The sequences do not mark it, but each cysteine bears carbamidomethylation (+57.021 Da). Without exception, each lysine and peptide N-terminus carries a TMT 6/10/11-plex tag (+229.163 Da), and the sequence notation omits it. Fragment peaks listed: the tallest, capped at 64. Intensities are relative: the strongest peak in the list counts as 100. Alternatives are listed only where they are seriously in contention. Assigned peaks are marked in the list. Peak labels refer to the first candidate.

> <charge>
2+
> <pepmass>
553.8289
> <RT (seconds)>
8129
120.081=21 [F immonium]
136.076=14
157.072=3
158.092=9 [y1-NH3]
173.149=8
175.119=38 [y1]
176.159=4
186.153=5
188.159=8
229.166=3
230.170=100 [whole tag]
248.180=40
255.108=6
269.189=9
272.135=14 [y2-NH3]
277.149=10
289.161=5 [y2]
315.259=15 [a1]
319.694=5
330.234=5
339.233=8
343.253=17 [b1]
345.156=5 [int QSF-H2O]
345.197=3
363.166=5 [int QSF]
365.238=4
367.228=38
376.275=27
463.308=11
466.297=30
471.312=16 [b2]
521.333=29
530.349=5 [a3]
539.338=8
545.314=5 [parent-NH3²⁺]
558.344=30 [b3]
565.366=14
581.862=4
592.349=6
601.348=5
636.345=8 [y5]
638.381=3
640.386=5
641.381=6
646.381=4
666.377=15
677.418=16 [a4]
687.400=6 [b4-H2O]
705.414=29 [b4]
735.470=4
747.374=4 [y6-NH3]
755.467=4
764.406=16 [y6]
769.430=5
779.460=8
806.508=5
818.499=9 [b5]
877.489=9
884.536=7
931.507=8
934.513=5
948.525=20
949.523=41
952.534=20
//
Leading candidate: IQSFINR
Match probability: 0.98
Elemental formula: C47[13C]4H84N13[15N]O13
Theoretical neutral mass: 1105.6447 Da
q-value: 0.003
From protein: Vacuolar fusion protein CCZ1 homolog (CCZ1, P86791)
Location: 206-212
Taxon: Homo sapiens
Precursor neutral mass: 1105.643 Da
Order not fixed by the main ion series: none

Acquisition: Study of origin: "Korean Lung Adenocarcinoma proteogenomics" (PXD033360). This sample is of Homo sapiens origin. Conditions of this sample: material: lung tissue; clinical group: never-smoker lung adenocarcinoma without EGFR or ALK alteration; extract: tryptic peptides, high-pH reversed-phase fraction, global proteome; fraction: 19. The digestion used trypsin. Note that the data were acquired on Q Exactive with HCD fragmentation.